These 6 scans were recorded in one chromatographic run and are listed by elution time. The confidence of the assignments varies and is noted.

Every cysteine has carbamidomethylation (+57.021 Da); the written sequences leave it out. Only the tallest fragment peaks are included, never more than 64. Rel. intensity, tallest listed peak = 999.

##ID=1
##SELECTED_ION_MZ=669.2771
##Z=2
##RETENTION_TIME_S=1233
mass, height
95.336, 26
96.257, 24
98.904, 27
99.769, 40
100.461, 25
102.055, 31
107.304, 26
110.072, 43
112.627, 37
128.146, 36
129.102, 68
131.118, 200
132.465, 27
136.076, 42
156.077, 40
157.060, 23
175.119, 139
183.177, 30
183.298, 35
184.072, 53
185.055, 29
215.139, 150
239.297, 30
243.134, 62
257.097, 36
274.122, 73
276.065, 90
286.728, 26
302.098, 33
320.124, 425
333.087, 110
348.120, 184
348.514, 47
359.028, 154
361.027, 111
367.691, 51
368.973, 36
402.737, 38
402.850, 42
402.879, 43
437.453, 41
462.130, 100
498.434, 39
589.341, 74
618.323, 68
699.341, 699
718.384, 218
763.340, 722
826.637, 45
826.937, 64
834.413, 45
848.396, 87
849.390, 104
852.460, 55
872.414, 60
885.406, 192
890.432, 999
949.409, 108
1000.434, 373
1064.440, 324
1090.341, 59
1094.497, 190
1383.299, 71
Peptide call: ICDGEPEM[Oxidation]NTR
Reliability: 90%
Theoretical neutral mass: 1336.5388 Da
Taxon: Schistosoma mansoni
Peak annotations:
y6: 763.340
y6-CH4SO: 699.341
y9-CH4SO: 1000.434
y9: 1064.440
y8-CH4SO: 885.406
y1: 175.119
y8: 949.409
b2: 274.122
Imm-E: 102.055

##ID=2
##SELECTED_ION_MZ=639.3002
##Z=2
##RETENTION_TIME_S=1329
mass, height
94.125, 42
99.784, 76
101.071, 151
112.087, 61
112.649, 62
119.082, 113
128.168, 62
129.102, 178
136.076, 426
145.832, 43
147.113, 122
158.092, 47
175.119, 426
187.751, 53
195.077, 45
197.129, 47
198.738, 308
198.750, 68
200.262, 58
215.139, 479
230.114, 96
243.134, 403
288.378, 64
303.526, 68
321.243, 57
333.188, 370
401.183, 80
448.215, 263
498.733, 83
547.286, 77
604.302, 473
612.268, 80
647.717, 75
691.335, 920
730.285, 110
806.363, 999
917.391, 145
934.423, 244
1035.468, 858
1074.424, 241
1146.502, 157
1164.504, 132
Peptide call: IETQDSGVDASR
Reliability: 99%
Theoretical neutral mass: 1276.5895 Da
Taxon: Schistosoma mansoni
Peak annotations:
y8: 806.363
y7: 691.335
y10: 1035.468
a2: 215.139
y6: 604.302
y1: 175.119
b2: 243.134
y3: 333.188
y4: 448.215
y9: 934.423
y11-H2O: 1146.502
Imm-Q: 101.071
y9-NH3: 917.391
y11: 1164.504
int TQ: 230.114
y5: 547.286
Imm-R-NH3: 112.087
y1-NH3: 158.092

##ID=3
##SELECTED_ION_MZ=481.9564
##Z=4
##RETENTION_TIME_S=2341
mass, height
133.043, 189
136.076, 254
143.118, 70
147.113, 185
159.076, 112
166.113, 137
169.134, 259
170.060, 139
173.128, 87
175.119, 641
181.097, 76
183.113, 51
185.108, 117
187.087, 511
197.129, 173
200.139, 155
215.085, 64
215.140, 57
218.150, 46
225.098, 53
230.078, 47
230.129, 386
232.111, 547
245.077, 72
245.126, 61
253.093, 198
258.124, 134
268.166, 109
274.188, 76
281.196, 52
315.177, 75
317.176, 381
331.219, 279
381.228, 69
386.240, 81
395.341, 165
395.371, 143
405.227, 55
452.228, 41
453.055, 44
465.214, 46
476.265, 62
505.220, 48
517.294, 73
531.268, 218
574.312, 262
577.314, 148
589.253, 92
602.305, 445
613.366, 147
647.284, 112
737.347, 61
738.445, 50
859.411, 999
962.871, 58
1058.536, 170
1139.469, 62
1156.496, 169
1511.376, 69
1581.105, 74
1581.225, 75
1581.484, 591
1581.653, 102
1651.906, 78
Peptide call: AWCVDHFGCSVCDRR
Reliability: 90%
Theoretical neutral mass: 1923.7927 Da
Taxon: Schistosoma mansoni
Peak annotations:
y1: 175.119
a2: 230.129
y2: 331.219
Imm-C(cam): 133.043
y9: 1156.496
y2²⁺: 166.113
b2: 258.124
y10²⁺: 647.284
y4-NH3: 589.253
y9-NH3: 1139.469
y8²⁺: 505.220

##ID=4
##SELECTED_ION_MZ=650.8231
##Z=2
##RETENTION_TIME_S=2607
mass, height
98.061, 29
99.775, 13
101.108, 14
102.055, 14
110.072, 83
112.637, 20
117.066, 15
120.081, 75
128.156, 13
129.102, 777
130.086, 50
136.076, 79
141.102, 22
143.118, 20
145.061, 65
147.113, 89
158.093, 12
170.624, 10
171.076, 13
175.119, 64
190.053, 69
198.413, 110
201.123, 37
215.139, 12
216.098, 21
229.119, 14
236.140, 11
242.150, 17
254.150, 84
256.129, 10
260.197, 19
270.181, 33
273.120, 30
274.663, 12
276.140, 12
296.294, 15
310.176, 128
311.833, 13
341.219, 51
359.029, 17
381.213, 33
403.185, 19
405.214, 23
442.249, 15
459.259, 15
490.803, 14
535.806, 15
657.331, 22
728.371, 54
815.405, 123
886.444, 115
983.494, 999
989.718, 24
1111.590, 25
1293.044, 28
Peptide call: [Acetyl]-M[Oxidation]KPASAFTSFR
Reliability: 99%
Theoretical neutral mass: 1299.6282 Da
Taxon: Schistosoma mansoni
Peak annotations:
y9: 983.494
y7: 815.405
y8: 886.444
b2-CH4SO: 254.150
Imm-F: 120.081
b1: 190.053
y1: 175.119
y6: 728.371
y10: 1111.590
y5: 657.331
Imm-K: 101.108
y1-NH3: 158.093
int PAS: 256.129

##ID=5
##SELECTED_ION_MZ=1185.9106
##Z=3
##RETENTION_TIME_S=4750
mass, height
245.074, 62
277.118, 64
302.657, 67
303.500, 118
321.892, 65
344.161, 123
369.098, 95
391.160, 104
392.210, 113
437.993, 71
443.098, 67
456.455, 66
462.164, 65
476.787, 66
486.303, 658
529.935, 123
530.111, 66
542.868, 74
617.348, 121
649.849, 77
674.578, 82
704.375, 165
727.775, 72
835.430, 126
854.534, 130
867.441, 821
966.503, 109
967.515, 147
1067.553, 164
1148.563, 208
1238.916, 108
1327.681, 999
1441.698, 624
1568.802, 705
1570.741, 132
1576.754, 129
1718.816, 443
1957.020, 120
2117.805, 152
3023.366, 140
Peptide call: LNELEHVNQALEDAYVFENPYTVYSMPTLR
Reliability: 90%
Theoretical neutral mass: 3554.7028 Da
Taxon: Schistosoma mansoni
Peak annotations:
y11: 1327.681
y7: 867.441
y4: 486.303
y12: 1441.698
b10: 1148.563
y6: 704.375
y9: 1067.553
y13: 1570.741
b14: 1576.754
b7: 835.430
y5: 617.348
y8: 966.503
int FEN: 391.160
int FE: 277.118
int ED: 245.074

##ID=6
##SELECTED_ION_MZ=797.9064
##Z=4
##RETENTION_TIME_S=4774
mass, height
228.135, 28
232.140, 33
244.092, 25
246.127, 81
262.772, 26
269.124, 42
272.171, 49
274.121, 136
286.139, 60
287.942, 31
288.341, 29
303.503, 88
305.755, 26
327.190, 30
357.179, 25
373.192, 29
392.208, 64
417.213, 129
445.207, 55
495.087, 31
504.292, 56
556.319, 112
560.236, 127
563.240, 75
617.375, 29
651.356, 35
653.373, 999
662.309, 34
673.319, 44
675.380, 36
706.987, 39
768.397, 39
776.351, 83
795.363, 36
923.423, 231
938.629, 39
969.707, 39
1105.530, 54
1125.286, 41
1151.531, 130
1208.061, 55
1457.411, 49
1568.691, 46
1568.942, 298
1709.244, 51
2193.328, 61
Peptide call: CIVQSLNEIFPGLHVIGEEGDLDPGNLPR
Reliability: 60%
Peak annotations:
y6: 653.373
b2: 274.121
y5: 556.319
a2: 246.127
int GDL: 286.139
int PGLHV: 504.292
y2: 272.171
int PGN: 269.124
y7: 768.397
y6²⁺: 327.190
int PGLHVI: 617.375
b3: 373.192
int LNE: 357.179

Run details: The material is from Schistosoma mansoni. Proteins were digested with trypsin.